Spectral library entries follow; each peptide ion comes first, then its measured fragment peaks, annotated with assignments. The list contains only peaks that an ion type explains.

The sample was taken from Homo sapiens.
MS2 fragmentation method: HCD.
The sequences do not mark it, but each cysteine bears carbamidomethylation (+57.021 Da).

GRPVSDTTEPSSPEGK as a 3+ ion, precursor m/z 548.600
```
701.349;100 <y7>
351.178;42 <y7^2>
430.234;25 <y4>
943.452;25 <b9>
612.312;24 <b6>
796.402;24 <b8-18>
604.297;18 <y6>
517.263;16 <y5>
713.363;15 <b7>
814.412;13 <b8>
398.703;13 <b8-18^2>
204.135;12 <y2>
695.354;10 <b7-18>
410.254;8 <b4>
463.224;8 <b9-18^2>
812.385;8 <y8-18>
683.341;7 <y7-18>
185.093;6 <PS internal>
830.392;6 <y8>
915.462;6 <a9>
169.134;5 <PV-28 internal>
497.286;5 <b5>
214.131;5 <b2>
786.412;5 <a8>
412.221;4 <y4-18>
357.185;4 <b7^2>
498.221;4 <PSSPE internal>
407.710;3 <b8^2>
129.103;3 <y1-18>
167.082;3 <PS-18 internal>
203.103;3 <TT internal>
472.232;2 <b9^2>
231.098;2 <TE internal>
931.441;2 <y9>
342.175;2 <y7-18^2>
197.104;2 <b2-17>
499.248;2 <y5-18>
348.178;2 <b7-18^2>
157.098;2 <PS-28 internal>
227.104;2 <EP internal>
213.088;2 <TE-18 internal>
197.129;2 <PV internal>
586.293;1 <y6-18>
186.125;1 <y2-18>
302.139;1 <VSD internal>
315.166;1 <y3-18>
```
Match confidence: firm

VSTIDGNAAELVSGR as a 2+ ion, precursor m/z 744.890
```
1088.540;100 <y11>
973.512;56 <y10>
270.146;41 <b3-18>
731.409;41 <y7>
802.447;32 <y8>
319.174;29 <y3>
660.373;20 <y6>
1201.625;19 <y12>
531.328;19 <y5>
187.145;19 <TI-28 internal>
418.244;16 <y4>
916.491;14 <y9>
383.232;9 <b4-18>
1302.679;9 <y13>
288.157;9 <b3>
187.109;6 <b2>
215.141;6 <TI internal>
175.121;6 <y1>
373.246;5 <a4>
232.142;5 <y2>
417.201;5 <STID internal>
169.098;4 <b2-18>
159.114;4 <a2>
330.169;4 <TID internal>
312.157;4 <TID-18 internal>
189.088;3 <ST internal>
516.268;3 <b5>
1389.712;3 <y14>
956.482;3 <y10-17>
1070.536;3 <y11-18>
197.129;3 <TI-18 internal>
642.833;3 <y13-18^2>
498.255;2 <b5-18>
670.310;2 <b7-17>
287.099;2 <DGN internal>
601.313;2 <y12^2>
302.146;2 <y3-17>
1184.597;2 <y12-17>
758.375;2 <b8>
171.078;2 <ST-18 internal>
1183.610;2 <y12-18>
358.137;2 <DGNA internal>
401.242;1 <b4>
161.093;1 <ST-28 internal>
```
Match confidence: firm